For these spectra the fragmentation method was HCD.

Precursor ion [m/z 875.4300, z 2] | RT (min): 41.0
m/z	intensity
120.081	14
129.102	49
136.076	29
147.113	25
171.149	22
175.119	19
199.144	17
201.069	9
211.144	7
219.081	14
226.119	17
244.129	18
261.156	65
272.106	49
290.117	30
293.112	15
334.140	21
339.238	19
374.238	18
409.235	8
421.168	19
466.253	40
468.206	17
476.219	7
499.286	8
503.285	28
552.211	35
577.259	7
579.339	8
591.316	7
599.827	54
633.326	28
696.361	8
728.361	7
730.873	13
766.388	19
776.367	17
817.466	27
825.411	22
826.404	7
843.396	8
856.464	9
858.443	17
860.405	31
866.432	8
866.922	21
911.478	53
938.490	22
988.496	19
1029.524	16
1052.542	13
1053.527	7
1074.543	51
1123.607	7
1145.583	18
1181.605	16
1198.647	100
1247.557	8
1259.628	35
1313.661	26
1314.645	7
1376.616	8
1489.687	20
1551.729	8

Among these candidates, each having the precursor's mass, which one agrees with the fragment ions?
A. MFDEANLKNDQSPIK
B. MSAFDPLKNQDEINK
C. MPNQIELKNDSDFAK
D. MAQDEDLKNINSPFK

B
The number of matched b and y ions is 1 for A, 17 for B, 2 for C and 1 for D.

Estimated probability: 99%
Annotated peaks:
  120.081 imm F
  129.102 y1-H2O
  147.113 y1
  201.069 b2-H2O
  211.144 internal PL
  219.081 b2
  244.129 y2-NH3
  261.156 y2
  272.106 b3-H2O
  290.117 b3
  334.140 internal AFD
  339.238 internal PLK
  374.238 y3
  421.168 internal SAFD
  503.285 y4
  552.211 b5
  591.316 y10-NH3++
  599.827 y10++
  728.361 y6-H2O
  730.873 y12++
  766.388 y13++
  843.396 y7-NH3
  860.405 y7
  866.432 p-H2O++
  866.922 p-NH3++
  988.496 y8
  1181.605 y10-NH3
  1198.647 y10
  1247.557 b11
  1313.661 y11
  1376.616 b12
  1489.687 b13